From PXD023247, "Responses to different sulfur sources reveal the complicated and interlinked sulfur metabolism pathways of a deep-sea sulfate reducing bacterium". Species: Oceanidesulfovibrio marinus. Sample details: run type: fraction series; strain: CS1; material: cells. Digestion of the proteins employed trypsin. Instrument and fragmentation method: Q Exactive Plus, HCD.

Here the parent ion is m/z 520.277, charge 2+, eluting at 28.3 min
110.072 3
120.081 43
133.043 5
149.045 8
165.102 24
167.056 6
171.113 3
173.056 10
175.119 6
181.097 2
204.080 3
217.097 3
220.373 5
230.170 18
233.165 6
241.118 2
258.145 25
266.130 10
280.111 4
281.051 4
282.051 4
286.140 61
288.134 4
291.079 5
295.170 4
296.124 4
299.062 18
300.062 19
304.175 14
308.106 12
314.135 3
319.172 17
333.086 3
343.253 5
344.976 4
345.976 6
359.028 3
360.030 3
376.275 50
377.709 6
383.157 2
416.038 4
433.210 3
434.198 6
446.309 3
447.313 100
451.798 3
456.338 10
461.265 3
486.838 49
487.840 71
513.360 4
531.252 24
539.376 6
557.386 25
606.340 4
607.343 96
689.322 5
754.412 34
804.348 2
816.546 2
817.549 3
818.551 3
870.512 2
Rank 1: DGLFC[+57.0215]AK[+229.1629]
Conf.: strong
Elemental formula: C43[13C]4H75N10[15N]O13S | Explained intensity: 52% | Bonds covered: 5 of 6 | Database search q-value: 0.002 | Neutral mass: 1038.539 Da | Residues whose order the peaks leave open: D1-G2
Ion assignments:
110.072 3 none
120.081 43 immonium F
133.043 5 immonium C(cam)
149.045 8 none
165.102 24 none
167.056 6 none
171.113 3 int GL
173.056 10 b2+
175.119 6 none
181.097 2 none
204.080 3 none
217.097 3 none
220.373 5 none
230.170 18 intact tag
233.165 6 none
241.118 2 none
258.145 25 a3+
266.130 10 none
280.111 4 int FC[+57.0215]-CO
281.051 4 none
282.051 4 none
286.140 61 b3+
288.134 4 none
291.079 5 none
295.170 4 none
296.124 4 none
299.062 18 none
300.062 19 none
304.175 14 none
308.106 12 int FC[+57.0215]
314.135 3 none
319.172 17 none
333.086 3 none
343.253 5 none
344.976 4 none
345.976 6 none
359.028 3 none
360.030 3 none
376.275 50 y1+
377.709 6 y4++
383.157 2 none
416.038 4 none
433.210 3 b4+
434.198 6 none
446.309 3 none
447.313 100 y2+
451.798 3 none
456.338 10 none
461.265 3 none
486.838 49 none
487.840 71 none
513.360 4 none
531.252 24 none
539.376 6 none
557.386 25 none
606.340 4 none
607.343 96 y3+
689.322 5 none
754.412 34 y4+
804.348 2 none
816.546 2 none
817.549 3 none
818.551 3 none
870.512 2 none